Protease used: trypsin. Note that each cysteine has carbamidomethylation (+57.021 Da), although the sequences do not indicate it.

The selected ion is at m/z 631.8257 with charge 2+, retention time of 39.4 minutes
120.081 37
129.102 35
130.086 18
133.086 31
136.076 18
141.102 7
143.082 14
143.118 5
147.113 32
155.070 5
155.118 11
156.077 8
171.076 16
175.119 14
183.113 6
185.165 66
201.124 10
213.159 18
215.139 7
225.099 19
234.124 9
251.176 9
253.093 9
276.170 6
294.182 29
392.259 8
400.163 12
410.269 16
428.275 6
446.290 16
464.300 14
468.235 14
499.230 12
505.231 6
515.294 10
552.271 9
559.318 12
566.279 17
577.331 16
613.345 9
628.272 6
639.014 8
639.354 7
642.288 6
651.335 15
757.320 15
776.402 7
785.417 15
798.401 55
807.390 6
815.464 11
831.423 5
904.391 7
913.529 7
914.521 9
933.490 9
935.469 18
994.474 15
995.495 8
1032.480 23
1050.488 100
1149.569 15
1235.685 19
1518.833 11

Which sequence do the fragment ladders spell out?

Precursor m/z 631.8257, charge 2+, neutral mass 1261.637 Da.

The y ions, taken from the C-terminus, build up from water plus a proton (19.018):
y1 147.113: +128.095 = K
y2 294.182: +147.069 = F
y4 552.271: +258.089 = a mass that would fit E + E
y5 651.335: +99.064 = V
y6 798.401: +147.066 = F
y7 935.469: +137.068 = H
y8 1050.488: +115.019 = a mass that would fit D
y9 1149.569: +99.081 = V
Mass difference, last y ion to MH+: 113.08 = L/I

The steps fix LV[115.019]HFV[258.089]FK, where a mass stands for residues that they leave open. I and L are not distinguished.

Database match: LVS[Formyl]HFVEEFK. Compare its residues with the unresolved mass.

The gap of 115.019 is S[Formyl], calculated 115.027.
The gap of 258.089 is EE, calculated 258.085.
Total: 1261.634 Da calculated, 1261.637 Da from the precursor.

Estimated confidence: very likely, 90%
Explained peaks:
  1050.488 y(8)
  185.165 a(2)
  798.401 y(6)
  120.081 imm F
  129.102 y(1)-H2O
  147.113 y(1)
  294.182 y(2)
  1032.480 y(8)-H2O
  225.099 int S[Formyl]H-CO
  130.086 y(1)-NH3
  935.469 y(7)
  213.159 b(2)
  566.279 y(9)-H2O(2+)
  651.335 y(5)
  1149.569 y(9)
  468.235 y(7)(2+)
  499.230 int VS[Formyl]HF
  400.163 int S[Formyl]HF
  253.093 int S[Formyl]H
  552.271 y(4)
  276.170 y(2)-H2O
  505.231 int FVEE